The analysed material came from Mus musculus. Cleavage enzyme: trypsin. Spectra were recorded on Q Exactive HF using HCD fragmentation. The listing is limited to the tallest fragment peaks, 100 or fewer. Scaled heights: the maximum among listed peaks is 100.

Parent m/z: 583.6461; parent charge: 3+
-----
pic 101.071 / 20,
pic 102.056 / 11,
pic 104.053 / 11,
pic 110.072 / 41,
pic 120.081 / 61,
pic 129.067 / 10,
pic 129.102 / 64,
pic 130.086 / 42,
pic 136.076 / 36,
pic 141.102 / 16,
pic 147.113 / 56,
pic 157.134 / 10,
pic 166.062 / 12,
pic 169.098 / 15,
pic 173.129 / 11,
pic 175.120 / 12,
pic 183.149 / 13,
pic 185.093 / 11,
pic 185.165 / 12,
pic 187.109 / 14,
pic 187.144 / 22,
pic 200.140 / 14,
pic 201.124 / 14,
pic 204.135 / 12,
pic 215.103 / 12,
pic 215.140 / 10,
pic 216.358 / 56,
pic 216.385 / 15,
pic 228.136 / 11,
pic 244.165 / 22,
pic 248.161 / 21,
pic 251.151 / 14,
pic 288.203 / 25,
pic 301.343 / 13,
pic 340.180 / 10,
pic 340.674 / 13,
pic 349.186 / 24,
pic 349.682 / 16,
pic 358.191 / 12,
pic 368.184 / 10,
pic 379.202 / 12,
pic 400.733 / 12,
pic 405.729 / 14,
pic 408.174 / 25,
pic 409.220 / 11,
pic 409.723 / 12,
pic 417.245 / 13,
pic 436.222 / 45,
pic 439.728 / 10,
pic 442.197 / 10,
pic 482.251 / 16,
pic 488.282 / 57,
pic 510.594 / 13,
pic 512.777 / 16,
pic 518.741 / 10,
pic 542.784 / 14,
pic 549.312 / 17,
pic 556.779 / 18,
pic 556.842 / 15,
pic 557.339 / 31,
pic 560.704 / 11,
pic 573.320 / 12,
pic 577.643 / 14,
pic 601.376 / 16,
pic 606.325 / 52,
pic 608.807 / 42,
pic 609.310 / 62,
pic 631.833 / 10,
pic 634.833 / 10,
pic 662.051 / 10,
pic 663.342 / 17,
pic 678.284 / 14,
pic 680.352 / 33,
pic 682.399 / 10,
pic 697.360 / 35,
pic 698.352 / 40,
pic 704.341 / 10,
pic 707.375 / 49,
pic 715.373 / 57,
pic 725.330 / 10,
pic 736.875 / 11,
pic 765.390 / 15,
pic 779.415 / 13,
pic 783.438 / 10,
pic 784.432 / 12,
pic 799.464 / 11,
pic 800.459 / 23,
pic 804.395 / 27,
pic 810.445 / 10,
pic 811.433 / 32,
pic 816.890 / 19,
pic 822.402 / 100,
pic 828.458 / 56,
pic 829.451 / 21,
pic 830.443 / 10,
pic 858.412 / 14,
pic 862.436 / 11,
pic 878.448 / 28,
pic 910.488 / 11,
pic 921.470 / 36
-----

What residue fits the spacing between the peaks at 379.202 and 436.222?
Difference 57.020, in line with glycine (G) (residue mass 57.021).

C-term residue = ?
The residue is lysine (K).

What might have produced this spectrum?
QDRTLTIVDTGIGMTK (secure, 99%)

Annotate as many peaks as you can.
101.071: a1
104.053: imm(M)
129.102: y1-H2O
130.086: y1-NH3
147.113: y1
228.136: internal-GIG
248.161: y2
349.186: b6-H2O 2+
358.191: b6 2+
379.202: y3
405.729: b7-H2O 2+
436.222: y4
512.777: b9-H2O 2+
577.643: precursor-H2O 3+
606.325: y6
697.360: b6-H2O
698.352: b6-NH3
707.375: y7
715.373: b6
800.459: a7
804.395: y8-H2O
810.445: b7-H2O
811.433: b7-NH3
822.402: y8
828.458: b7
921.470: y9

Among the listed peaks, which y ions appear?
y1, y2, y3, y4, y6, y7, y8 and y9.

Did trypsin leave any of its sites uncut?
Total missed: 1 (after R3).

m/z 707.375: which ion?
Peak at m/z 707.375, assigned y7: the last 7 residues (TGIGMTK), charge 1+.

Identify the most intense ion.
m/z 822.402 is due to y8, that is, the last 8 residues (DTGIGMTK), charge 1+.